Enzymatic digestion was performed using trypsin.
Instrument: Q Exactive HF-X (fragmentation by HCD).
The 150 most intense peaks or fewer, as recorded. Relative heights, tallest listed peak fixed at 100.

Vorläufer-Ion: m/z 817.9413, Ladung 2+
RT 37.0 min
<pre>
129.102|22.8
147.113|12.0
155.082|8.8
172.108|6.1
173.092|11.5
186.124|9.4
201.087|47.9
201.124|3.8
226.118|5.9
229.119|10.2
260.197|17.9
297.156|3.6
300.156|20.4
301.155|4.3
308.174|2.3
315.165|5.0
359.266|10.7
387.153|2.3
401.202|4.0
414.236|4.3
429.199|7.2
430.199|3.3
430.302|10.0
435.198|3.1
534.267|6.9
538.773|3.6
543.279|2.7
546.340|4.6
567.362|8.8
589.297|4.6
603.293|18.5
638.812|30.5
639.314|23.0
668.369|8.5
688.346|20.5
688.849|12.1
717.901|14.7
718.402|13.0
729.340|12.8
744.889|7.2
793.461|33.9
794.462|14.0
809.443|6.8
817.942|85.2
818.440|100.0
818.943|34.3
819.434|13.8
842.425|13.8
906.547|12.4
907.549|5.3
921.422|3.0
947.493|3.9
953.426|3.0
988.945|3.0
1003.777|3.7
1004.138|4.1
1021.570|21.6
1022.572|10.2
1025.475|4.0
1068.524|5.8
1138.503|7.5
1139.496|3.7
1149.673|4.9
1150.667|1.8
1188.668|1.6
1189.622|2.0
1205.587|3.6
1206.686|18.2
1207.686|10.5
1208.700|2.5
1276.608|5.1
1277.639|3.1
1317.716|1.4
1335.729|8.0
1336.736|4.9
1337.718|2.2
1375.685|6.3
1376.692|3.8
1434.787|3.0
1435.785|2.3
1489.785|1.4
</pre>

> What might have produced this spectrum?
AEVEGKDLPEHAVLK
Confidence in the match: very strong, 99%
Not ruled out: -

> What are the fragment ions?
p++ iso1 = 818.440, p++ = 817.942, b2+ = 201.087, p++ iso2 = 818.943, y7+ = 793.461, b12++ = 638.812, b12++ iso1 = 639.314, y1-H2O+ = 129.102, y9+ = 1021.570, b13++ = 688.346, b3+ = 300.156, b11++ = 603.293, y11+ = 1206.686, y2+ = 260.197, y13++ = 717.901, y7+ iso1 = 794.462, b8+ = 842.425, y13++ iso1 = 718.402, b7+ = 729.340, y8+ = 906.547, b13++ iso1 = 688.849, y1+ = 147.113, a2+ = 173.092, y3+ = 359.266, y11+ iso1 = 1207.686, y9+ iso1 = 1022.572, int EV = 229.119, y4+ = 430.302, int GK = 186.124, y5+ = 567.362, y12++ = 668.369, y12+ = 1335.729, b14++ = 744.889, b4+ = 429.199, int PEHAV = 534.267, b13+ = 1375.685, b10+ = 1068.524, y8+ iso1 = 907.549, b12+ = 1276.608, int EGK = 315.165, y10+ = 1149.673, y12+ iso1 = 1336.736, int VEGK = 414.236, a4+ = 401.202, b13+ iso1 = 1376.692, int EV-CO = 201.124, b11+ = 1205.587, int EGK-H2O = 297.156, b4+ iso1 = 430.199, int PEHA = 435.198, y13+ = 1434.787, y11+ iso2 = 1208.700, y13+ iso1 = 1435.785, int HAV = 308.174, y10+ iso1 = 1150.667, y11-H2O+ = 1188.668, y12-H2O+ = 1317.716

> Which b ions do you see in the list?
b2, b3, b4, b7, b8, b10, b11, b12, b13 and b14.

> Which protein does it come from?
Heterogeneous nuclear ribonucleoprotein U (Hnrnpu, Q8VEK3), residues 597 to 611.

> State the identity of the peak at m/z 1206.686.
m/z 1206.686 corresponds to y11+, i.e. the last 11 residues (GKDLPEHAVLK), charge 1+.

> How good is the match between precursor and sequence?
The expected m/z is 817.9410, making the error +0.3 ppm.